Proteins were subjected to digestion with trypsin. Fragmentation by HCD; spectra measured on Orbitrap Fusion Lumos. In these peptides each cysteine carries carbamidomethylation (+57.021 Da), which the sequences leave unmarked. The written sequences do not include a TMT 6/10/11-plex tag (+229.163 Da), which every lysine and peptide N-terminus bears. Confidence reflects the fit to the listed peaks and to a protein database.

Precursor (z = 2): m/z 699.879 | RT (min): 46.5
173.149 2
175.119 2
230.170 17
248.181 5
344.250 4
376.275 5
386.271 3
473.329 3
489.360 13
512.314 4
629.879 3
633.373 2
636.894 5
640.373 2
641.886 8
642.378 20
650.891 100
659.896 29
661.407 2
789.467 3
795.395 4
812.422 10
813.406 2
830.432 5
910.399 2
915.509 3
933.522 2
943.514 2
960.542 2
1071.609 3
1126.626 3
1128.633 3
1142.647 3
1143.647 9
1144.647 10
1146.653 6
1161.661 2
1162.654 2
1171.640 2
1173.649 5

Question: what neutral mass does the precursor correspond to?
With 1.00728 as the proton mass, (m/z − 1.00728) × 2 = 1397.743 Da.

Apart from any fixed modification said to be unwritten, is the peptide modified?
Yes. Modification list: phosphorylation on S3.

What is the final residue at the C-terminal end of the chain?
It is lysine (K).

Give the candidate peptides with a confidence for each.
RGS(ph)QGDIK (prob. 99%)

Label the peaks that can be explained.
  230.170 intact tag
  376.275 y1
  386.271 b1
  489.360 y2
  512.314 b3-H3PO4
  640.373 b4-H3PO4
  650.891 prec-H3PO4++
  661.407 y4
  789.467 y5
  812.422 b6-H3PO4
  910.399 b6
  915.509 y7-H3PO4

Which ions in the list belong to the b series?
b1 and b6.

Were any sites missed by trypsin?
1 missed: after R1.